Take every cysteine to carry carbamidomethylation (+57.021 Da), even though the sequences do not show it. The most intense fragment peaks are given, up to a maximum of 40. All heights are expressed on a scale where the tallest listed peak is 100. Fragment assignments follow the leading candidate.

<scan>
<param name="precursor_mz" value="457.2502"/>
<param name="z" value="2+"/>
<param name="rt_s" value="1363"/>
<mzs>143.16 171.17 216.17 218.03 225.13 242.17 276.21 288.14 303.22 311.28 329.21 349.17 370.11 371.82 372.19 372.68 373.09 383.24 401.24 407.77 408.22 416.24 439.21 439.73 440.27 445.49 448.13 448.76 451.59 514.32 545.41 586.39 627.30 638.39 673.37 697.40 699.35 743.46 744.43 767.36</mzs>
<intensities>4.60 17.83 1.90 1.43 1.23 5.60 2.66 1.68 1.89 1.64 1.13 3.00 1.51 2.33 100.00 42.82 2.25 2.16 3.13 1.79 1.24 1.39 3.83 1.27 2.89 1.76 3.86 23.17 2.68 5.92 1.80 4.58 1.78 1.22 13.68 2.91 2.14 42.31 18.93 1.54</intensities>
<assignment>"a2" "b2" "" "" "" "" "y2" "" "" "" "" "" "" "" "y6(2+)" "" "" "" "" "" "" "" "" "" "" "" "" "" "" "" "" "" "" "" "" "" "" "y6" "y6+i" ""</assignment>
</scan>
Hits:
1. VAPQIEEK 95%
Mods: none; Formula: C40H68N10O14; Share of listed intensity explained: 55%; Bond coverage: 2 of 7; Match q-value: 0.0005; Taxon: Prymnesium parvum; Precursor neutral mass: 912.486 Da; Stretches of unproven order: V1-A2, P3-E6, E7-K8

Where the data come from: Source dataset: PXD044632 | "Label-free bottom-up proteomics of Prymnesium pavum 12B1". Sample: Prymnesium parvum. The sample: strain: 12B1; material: lyophilized cell pellet; extract: tryptic peptides (urea/SDS lysate). Cleavage enzyme: trypsin. Instrument and fragmentation method: Orbitrap Fusion, CID. Fragment tolerance: 0.5 m/z.